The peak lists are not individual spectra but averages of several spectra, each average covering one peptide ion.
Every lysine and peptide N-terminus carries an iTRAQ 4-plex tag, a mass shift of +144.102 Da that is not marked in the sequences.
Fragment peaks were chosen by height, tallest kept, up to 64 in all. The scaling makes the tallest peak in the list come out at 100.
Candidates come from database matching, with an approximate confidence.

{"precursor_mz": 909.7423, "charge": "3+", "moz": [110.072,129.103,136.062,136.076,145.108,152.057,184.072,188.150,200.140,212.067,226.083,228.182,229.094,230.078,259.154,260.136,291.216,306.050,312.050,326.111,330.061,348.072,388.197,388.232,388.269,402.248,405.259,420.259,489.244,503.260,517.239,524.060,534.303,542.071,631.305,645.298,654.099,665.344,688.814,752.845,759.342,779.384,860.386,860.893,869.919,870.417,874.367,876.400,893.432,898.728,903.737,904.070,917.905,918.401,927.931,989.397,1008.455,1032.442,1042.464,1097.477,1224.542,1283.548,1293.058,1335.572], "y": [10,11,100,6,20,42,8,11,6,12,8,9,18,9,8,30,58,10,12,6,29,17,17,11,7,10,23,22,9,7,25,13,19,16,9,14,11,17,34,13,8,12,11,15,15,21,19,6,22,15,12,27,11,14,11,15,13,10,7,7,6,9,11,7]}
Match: DQEQNDDKDQTNDNNMNEK
Confidence: 99%
Mods: only the fixed ones | Explained intensity: 56% | Cleavages seen: 17 of 18
Identified fragments: 145.11 cleaved tag, 229.09 internal NN, 230.08 internal ND, 260.14 b1, 291.22 y1, 388.20 b2, 388.23 internal DK, 402.25 y2-H2O, 420.26 y2, 489.24 a3, 503.26 internal DDK, 517.24 b3, 534.30 y3, 631.31 b8²⁺, 645.30 b4, 665.34 y4, 688.81 b9²⁺, 752.85 b10²⁺, 759.34 b5, 779.38 y5, 860.39 b12²⁺, 860.89 b12²⁺ M+1, 869.92 y12²⁺, 870.42 y12²⁺ M+1, 874.37 b6, 876.40 y6-NH3, 893.43 y6, 903.74 precursor-H2O³⁺, 904.07 precursor-NH3³⁺, 917.91 b13²⁺, 918.40 b13²⁺ M+1, 989.40 b7, 1008.46 y7, 1097.48 b16²⁺

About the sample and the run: The biological material was derived from Plasmodium falciparum. Fragmentation: HCD.